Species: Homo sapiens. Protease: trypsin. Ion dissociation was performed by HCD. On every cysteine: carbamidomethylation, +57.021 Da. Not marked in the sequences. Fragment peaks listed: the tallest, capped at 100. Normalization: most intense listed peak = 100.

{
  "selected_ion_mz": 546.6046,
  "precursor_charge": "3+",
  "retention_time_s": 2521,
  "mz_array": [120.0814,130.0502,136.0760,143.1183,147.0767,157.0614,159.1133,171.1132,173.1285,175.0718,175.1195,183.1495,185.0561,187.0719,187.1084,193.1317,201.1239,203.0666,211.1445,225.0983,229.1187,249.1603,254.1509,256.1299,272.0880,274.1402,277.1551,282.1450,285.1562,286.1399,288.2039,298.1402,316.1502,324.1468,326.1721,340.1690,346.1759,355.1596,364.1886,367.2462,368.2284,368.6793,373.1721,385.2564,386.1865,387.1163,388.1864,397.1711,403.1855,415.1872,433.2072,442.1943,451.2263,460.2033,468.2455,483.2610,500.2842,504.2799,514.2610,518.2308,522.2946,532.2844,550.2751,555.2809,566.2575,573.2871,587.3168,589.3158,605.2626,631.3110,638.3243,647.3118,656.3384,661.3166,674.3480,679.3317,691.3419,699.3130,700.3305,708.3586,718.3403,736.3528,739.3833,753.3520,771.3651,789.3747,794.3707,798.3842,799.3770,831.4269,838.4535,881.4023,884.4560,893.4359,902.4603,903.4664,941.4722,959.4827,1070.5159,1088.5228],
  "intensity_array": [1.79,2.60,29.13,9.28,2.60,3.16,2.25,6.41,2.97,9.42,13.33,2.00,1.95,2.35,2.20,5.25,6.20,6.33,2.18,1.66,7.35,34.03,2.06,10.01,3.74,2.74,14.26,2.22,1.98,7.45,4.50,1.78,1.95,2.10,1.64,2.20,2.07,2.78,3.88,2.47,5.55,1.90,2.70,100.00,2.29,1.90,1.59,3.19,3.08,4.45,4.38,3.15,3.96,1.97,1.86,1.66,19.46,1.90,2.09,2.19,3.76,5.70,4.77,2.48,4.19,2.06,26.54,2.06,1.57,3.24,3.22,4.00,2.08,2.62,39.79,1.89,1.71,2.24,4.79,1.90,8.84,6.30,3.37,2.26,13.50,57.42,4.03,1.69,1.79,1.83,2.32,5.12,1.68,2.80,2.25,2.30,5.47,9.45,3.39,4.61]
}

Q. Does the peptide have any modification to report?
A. No modifications to list.

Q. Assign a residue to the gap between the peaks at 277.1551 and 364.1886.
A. That is a gap of 87.0335, so it matches serine (S) (residue mass 87.0320).

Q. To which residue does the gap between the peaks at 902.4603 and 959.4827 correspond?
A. Gap of 57.0224 observed, consistent with residue mass 57.0215 for glycine (G).

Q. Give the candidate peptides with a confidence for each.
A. YLSSVEGLDSSDPLR [0.99]

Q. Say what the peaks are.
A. immonium Y 136.0760, GL-CO internal 143.1183, SS-CO internal 147.0767, SS-H2O internal 157.0614, SV-CO internal 159.1133, GL internal 171.1132, LS-CO internal 173.1285, SS internal 175.0718, y1 175.1195, PL-CO internal 183.1495, DS-H2O internal 185.0561, EG internal 187.0719, SV internal 187.1084, y3++ 193.1317, LS internal 201.1239, DS internal 203.0666, PL internal 211.1445, VE internal 229.1187, a2 249.1603, SSV-H2O internal 256.1299, SSV internal 274.1402, b2 277.1551, y5-H2O++ 285.1562, VEG internal 286.1399, y2 288.2039, SVE-H2O internal 298.1402, SVE internal 316.1502, DPL internal 326.1721, b3-H2O 346.1759, b3 364.1886, y3-H2O 367.2462, y3-NH3 368.2284, SVEG internal 373.1721, y3 385.2564, y7-H2O++ 386.1865, SSVE internal 403.1855, b4-H2O 433.2072, y4-NH3 483.2610, y4 500.2842, y5 587.3168, y6-H2O 656.3384, b6-H2O 661.3166, y6 674.3480, b6 679.3317, a7 708.3586, b7-H2O 718.3403, b7 736.3528, y7-H2O 771.3651, y7 789.3747, b8-H2O 831.4269, y8-H2O 884.4560, y8 902.4603, y8 M+1 903.4664, y9-H2O 941.4722, y9 959.4827, y10-H2O 1070.5159, y10 1088.5228

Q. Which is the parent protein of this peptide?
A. Hairy/enhancer-of-split related with YRPW motif protein 2 (HEY2, Q9UBP5), residues 136 to 150.

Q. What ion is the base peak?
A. m/z 385.2564 is identified as y3, representing the last 3 residues (PLR), charge 1+.

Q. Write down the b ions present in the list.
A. b2, b3, b6 and b7.